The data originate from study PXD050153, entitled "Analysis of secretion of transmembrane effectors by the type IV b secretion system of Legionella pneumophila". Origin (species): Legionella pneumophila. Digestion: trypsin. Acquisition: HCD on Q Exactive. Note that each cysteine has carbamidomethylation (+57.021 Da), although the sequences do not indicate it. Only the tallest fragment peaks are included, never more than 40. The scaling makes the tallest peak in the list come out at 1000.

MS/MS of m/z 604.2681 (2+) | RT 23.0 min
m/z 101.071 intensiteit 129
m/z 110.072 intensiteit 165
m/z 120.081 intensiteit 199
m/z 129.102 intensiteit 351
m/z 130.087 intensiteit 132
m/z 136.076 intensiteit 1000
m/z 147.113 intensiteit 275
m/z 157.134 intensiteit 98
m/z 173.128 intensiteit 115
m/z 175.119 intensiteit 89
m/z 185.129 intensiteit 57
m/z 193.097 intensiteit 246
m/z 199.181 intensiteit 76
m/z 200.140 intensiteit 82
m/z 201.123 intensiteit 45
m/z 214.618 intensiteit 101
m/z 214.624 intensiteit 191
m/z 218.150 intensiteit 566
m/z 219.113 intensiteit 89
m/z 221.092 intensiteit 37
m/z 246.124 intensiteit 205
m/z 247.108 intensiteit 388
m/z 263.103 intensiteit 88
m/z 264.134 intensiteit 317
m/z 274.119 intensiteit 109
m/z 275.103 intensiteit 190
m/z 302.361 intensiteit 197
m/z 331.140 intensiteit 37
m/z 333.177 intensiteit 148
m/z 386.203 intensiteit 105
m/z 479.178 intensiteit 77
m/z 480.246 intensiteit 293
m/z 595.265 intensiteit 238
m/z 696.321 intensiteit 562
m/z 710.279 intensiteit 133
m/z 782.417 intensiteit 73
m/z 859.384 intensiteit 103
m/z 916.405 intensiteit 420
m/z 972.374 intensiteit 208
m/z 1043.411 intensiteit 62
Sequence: QYGYTDFDAK
How sure: 99%
Calculated mass: 1206.5193 Da
Matched intensity: 73%
Bonds covered: 7 of 9
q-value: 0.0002
Measured neutral mass: 1206.522 Da
Order not shown by the fragments: Q1-Y2, T5-D6
Assigned peaks: 147.113 (y1 +K), 218.150 (y2 +A), 333.177 (y3 +D), 480.246 (y4 +F), 696.321 (y6 +TD), 859.384 (y7 +Y), 916.405 (y8 +G), 129.102 (y1-H2O), 130.087 (y1-NH3), 200.140 (y2-H2O), 201.123 (y2-NH3), 274.119 (b2-H2O), 275.103 (b2-NH3), 331.140 (b3-H2O), 710.279 (b6-H2O), 972.374 (b8-H2O), 1043.411 (b9-H2O), 101.071 (a1), 264.134 (a2), 193.097 (int YG-CO), 221.092 (int YG), 263.103 (int DF), 479.178 (int TDFD), 120.081 (imm. F), 136.076 (imm. Y)